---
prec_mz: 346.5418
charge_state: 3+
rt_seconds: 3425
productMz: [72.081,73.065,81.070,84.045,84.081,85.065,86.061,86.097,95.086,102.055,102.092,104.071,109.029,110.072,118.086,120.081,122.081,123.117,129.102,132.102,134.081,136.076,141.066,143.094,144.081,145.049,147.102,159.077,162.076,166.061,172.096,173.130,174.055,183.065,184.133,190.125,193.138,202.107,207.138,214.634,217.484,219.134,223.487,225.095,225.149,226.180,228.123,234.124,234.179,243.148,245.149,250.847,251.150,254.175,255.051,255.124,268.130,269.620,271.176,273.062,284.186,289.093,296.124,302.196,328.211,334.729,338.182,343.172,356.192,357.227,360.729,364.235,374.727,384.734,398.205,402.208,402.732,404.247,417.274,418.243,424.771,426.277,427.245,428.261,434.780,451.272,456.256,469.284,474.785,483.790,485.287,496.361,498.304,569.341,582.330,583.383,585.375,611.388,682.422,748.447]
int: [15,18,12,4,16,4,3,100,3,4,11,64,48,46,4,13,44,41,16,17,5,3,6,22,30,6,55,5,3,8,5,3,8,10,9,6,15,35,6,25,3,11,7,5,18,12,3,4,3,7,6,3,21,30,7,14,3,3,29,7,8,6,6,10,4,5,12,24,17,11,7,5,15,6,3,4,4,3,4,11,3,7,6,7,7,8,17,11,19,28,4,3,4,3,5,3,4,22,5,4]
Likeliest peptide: ADRILIHSL
P(correct): 0.99
Lower-ranked matches: none
Modified residues: none
Elemental formula: C46H80N14O13
Calculated mass: 1036.6029 Da
Error: +0.6 ppm
Intensity explained: 26%
Bonds covered: 8 of 8
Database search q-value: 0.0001
Species: Homo sapiens
Peak assignments: L/I immonium 86.097; H immonium 110.072; y8 2+ 483.790; b3 343.172; y8-H2O 2+ 474.785; b4 456.256; y3 356.192; y1 132.102; y3-H2O 338.182; y2 219.134; y7 2+ 426.277; a4 428.261; a2 159.077; b6 682.422; int(LIH) 364.235; y7-H2O 2+ 417.274; int(DRIL) 498.304; int(RILI) 496.361; b5 569.341

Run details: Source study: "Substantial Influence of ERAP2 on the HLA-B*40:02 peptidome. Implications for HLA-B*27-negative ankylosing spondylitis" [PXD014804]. Species: Homo sapiens. Experimental condition: strain: HMy2.C1R transfected with HLA-B*40:02; material: B lymphoblastoid cells; extract: HLA class I-bound peptides (W6/32 immunoaffinity, acid elution). No protease step here; the peptides were measured undigested. Instrument and fragmentation method: Q Exactive, HCD.